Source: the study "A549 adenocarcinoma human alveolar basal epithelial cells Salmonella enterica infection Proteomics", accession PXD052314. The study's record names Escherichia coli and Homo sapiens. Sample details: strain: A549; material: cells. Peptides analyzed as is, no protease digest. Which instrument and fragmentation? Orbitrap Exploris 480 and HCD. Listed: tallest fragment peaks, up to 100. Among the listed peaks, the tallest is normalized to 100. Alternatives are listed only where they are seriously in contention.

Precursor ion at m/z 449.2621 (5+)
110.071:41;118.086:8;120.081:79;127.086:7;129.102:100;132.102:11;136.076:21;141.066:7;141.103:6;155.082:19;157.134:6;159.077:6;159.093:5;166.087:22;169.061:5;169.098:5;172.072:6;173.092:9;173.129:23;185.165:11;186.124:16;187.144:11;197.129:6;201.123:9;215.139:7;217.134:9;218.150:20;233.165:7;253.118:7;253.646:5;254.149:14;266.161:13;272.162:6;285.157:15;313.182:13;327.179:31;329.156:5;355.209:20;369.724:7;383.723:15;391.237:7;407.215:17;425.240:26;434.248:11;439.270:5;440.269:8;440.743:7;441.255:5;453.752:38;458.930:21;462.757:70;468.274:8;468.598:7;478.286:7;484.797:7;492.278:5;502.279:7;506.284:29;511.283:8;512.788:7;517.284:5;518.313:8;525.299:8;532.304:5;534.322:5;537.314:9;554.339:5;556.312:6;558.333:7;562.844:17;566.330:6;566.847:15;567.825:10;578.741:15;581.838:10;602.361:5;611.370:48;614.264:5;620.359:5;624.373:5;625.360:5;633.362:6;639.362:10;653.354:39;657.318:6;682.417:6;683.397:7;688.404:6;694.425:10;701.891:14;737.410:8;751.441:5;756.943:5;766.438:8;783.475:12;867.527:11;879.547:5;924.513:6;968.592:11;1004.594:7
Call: [+42.0106]-ARHVFLTGPPGVGKTTLIHKA
ID confidence: 99%
Cleavages seen: 12 of 20 | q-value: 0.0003 | Residues the ladder does not order: A1-H3, G11-V12, G13-K14, T15-I18, K20-A21
Fragment ions: 110.071 is imm(H) | 120.081 is imm(F) | 127.086 is int. GP-CO | 141.066 is int. TG-H2O | 155.082 is int. GP | 159.077 is int. TG | 186.124 is int. GK | 187.144 is int. LT-CO | 197.129 is int. LT-H2O | 201.123 is y_2-NH3+ | 215.139 is int. LT | 218.150 is y_2+ | 253.646 is b_4++ | 254.149 is int. PGV | 266.161 is int. HK | 272.162 is int. LTG | 327.179 is b_5++ | 355.209 is y_3+ | 383.723 is b_6++ | 407.215 is b_3+ | 425.240 is b_7-H2O++ | 434.248 is b_7++ | 439.270 is int. PGVGK | 440.269 is y_13+++ | 453.752 is b_8-H2O++ | 462.757 is b_8++ | 478.286 is a_4+ | 484.797 is y_9++ | 502.279 is b_9-H2O++ | 506.284 is b_4+ | 511.283 is b_9++ | 562.844 is y_11++ | 602.361 is y_12-H2O++ | 611.370 is y_12++ | 625.360 is a_5+ | 653.354 is b_5+ | 688.404 is y_14++ | 766.438 is b_6+ | 783.475 is y_7+ | 924.513 is b_8+ | 968.592 is y_9+